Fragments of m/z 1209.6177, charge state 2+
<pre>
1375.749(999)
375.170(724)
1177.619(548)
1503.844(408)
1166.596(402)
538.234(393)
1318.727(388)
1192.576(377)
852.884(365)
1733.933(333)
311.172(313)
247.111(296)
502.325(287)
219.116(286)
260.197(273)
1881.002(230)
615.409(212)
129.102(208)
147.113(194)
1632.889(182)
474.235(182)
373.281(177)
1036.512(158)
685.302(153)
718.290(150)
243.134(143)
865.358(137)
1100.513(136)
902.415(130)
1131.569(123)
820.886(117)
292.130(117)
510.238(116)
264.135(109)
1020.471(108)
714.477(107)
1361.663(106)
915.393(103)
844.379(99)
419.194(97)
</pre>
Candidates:
- M[Oxidation]VQYFTEKGPTYNEVIEIIK, 0.99
PTMs: oxidation on M1
Explained intensity: 84%
Backbone bonds with an ion: 14 of 19
Observed mass: 2417.221 Da
Residues the ladder does not order: M1-V2, P10-E14
Fragment matches: 1375.749: y12, 375.170: b3, 1177.619: precursor-CH4SO^2, 1503.844: y13, 538.234: b4, 1318.727: y11, 852.884: b14^2, 1733.933: y15, 311.172: b3-CH4SO, 247.111: b2, 502.325: y4, 219.116: a2, 260.197: y2, 1881.002: y16, 615.409: y5, 129.102: y1-H2O, 147.113: y1, 1632.889: y14, 474.235: b4-CH4SO, 373.281: y3, 1036.512: b9-CH4SO, 685.302: b5, 243.134: internal IE, 1100.513: b9, 902.415: b15^2, 292.130: internal QY, 510.238: a4, 264.135: internal QY-CO, 714.477: y6, 915.393: b7, 419.194: internal GPTY

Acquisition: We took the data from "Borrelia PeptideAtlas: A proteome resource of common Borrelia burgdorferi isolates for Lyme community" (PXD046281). The sample originates from Borreliella burgdorferi. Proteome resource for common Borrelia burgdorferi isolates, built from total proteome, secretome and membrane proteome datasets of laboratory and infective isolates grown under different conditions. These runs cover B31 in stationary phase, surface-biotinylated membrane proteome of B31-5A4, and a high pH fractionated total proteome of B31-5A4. Sample details: run type: fraction series; strain: B31-5A4; extract: total proteome, high pH reversed-phase fractionation; fraction: fraction 7.